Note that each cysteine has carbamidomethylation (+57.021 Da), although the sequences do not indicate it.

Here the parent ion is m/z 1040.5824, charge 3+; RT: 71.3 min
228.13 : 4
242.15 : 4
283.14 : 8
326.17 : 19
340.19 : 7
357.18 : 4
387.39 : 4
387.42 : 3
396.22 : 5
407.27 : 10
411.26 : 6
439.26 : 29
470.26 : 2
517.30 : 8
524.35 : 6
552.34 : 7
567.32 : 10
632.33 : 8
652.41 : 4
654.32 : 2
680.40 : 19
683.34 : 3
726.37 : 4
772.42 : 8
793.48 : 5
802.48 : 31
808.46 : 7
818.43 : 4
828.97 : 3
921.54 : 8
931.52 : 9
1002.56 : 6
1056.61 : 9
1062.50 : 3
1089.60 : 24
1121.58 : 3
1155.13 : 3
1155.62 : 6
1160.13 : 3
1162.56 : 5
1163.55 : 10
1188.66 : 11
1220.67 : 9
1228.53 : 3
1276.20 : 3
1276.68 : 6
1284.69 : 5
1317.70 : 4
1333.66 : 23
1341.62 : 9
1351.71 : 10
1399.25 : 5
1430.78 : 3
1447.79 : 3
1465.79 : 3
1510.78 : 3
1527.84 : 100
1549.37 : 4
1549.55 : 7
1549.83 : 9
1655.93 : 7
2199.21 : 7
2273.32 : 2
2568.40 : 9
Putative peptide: IPIDIQLQGTASNIKPLEVSAEPANIFLK - 98%
Formula: C142H235N35O43; Calculated monoisotopic mass: 3118.7278 Da; Explained intensity: 71%; Bonds covered: 16 of 28; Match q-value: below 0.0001; Source protein: YbbR-like domain-containing protein (FUT82_13525, A0A0B7GU25); Position in protein: 100-128; Observed mass: 3118.725 Da
Fragment ions:
- y3, 407.27
- y7, 802.48
- y8, 931.52
- y9, 1002.56
- y10, 1089.60
- y11, 1188.66
- y12, 1317.70
- y13, 1430.78
- y14, 1527.84
- y15, 1655.93
- y21, 2199.21
- y23++, 1220.67
- y24, 2568.40
- y24++, 1284.69
- b4, 439.26
- b5, 552.34
- b6, 680.40
- b7, 793.48
- b8, 921.54
- b13, 1351.71
- y22-H2O++, 1155.13
- y22-NH3++, 1155.62
- y24-NH3++, 1276.20
- b14-NH3, 1447.79
- a4, 411.26
- a5, 524.35
- a6, 652.41
- internal-NI, 228.13
- internal-IQ, 242.15
- internal-PAN, 283.14
- internal-PID, 326.17
- internal-PLE, 340.19
- internal-DIQ, 357.18
- internal-PANI, 396.22
- internal-IDIQ, 470.26
- internal-PIDIQ, 567.32

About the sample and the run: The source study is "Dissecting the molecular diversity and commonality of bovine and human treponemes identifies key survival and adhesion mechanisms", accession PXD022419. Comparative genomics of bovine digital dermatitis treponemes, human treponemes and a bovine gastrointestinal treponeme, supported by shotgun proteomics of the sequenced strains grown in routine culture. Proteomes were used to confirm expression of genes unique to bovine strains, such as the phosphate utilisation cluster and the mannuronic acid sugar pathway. The sample: organism: Treponema phagedenis; material: cell pellet. Enzyme used for proteolysis: trypsin. Instrument of acquisition: Q Exactive.